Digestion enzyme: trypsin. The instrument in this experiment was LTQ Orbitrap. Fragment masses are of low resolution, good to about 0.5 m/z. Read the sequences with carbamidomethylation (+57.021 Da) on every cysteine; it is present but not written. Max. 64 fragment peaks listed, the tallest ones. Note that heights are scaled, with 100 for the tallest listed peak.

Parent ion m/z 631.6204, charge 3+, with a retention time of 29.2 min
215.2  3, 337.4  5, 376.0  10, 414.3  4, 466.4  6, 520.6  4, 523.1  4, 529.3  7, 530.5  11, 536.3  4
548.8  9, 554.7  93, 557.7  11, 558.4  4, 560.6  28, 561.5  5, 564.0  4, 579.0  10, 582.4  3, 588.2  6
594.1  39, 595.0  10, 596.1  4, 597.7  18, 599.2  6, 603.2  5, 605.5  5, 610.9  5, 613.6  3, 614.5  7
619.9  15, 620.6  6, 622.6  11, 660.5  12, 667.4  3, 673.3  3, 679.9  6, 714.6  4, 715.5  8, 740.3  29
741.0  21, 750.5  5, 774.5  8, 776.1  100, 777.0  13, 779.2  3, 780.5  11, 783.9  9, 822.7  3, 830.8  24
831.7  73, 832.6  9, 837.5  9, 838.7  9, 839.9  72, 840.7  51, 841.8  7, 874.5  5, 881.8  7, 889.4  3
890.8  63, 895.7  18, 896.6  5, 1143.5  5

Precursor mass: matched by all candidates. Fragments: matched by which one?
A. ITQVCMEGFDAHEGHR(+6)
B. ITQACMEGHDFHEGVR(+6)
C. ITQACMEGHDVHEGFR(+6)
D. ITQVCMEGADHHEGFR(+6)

B = ITQACMEGHDFHEGVR(+6).

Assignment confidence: 0.99
Explained peaks: 776.1 (y13++) | 839.9 (y14++) | 890.8 (y15++) | 594.1 (y15+++) | 740.3 (y12++) | 560.6 (y14+++) | 830.8 (y14-H2O++) | 660.5 (y11++) | 530.5 (y9++) | 376.0 (y6++) | 466.4 (y4) | 603.2 (y5) | 1143.5 (b10) | 750.5 (y6) | 337.4 (y3) | 414.3 (b4) | 215.2 (b2)